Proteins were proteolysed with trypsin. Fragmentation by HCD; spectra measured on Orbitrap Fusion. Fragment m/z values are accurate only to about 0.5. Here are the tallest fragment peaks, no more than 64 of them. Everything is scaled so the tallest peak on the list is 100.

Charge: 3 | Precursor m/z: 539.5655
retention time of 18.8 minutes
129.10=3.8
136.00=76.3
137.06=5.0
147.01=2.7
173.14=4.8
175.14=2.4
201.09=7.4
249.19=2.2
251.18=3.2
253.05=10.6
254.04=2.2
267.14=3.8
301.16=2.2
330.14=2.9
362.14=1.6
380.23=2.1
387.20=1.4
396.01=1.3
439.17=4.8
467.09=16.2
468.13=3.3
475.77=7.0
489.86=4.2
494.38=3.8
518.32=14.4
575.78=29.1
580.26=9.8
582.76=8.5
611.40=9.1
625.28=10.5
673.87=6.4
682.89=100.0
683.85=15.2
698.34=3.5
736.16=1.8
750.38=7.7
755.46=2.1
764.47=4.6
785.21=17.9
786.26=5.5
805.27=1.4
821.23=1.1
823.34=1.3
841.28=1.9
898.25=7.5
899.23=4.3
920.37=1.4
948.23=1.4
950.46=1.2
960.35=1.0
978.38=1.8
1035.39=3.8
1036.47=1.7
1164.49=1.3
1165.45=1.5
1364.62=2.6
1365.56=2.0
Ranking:
- AEEHISSSHGDVDYA (very strong)
Mods: none; Precursor mass error: -0.2 ppm; Intensity explained: 70%; Measured neutral mass: 1615.675 Da; Order not fixed by the main ion series: A1-E2, H4-I5, D11-V12, Y14-A15
Ion assignments: 682.89 [b13++]; 136.00 [Y immonium]; 575.78 [y11++ or b11++]; 467.09 [b4 or y4]; 518.32 [b10++]; 253.05 [y2]; 625.28 [b12++]; 580.26 [b5]; 201.09 [b2]; 475.77 [y9++]; 673.87 [b13-H2O++]; 173.14 [a2]; 439.17 [a4]; 489.86 [b9++]; 1035.39 [b10]; 330.14 [b3]; 1364.62 [b13]; 755.46 [b14-H2O++]; 1365.56 [b13 13C]; 841.28 [b8]; 978.38 [b9]; 1036.47 [b10 13C]